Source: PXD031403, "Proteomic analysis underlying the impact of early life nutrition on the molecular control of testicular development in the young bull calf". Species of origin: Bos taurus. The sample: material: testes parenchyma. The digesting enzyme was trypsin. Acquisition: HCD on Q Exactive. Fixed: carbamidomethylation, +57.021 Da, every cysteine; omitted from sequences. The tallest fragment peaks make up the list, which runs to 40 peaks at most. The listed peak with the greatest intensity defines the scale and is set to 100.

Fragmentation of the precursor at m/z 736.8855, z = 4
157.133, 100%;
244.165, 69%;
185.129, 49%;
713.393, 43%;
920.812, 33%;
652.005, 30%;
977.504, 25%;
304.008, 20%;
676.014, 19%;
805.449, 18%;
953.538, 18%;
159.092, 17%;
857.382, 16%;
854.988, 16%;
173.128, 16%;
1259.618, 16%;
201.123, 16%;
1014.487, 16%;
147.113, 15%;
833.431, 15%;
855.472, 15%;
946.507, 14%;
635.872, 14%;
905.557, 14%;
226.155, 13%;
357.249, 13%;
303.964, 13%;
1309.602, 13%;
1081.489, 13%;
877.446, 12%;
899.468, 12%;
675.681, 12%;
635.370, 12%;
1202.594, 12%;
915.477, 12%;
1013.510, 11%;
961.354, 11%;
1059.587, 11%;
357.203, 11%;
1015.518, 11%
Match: ALDQNMEHTPVVFEDVTLHQAVILPK
Est. probability: 0.90
Elemental formula: C132H210N34O40S
Theoretical neutral mass: 2943.5164 Da
Precursor error: -1.2 ppm
Intensity explained: 46%
Backbone bonds with an ion: 7 of 25
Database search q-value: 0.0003
Assignments:
* 147.113 = y1
* 244.165 = y2
* 357.249 = y3
* 905.557 = y8
* 805.449 = y14++
* 854.988 = y15++
* 920.812 = y24+++
* 185.129 = b2
* 226.155 = y2-H2O
* 157.133 = a2
* 173.128 = internal VT-CO
* 201.123 = internal VT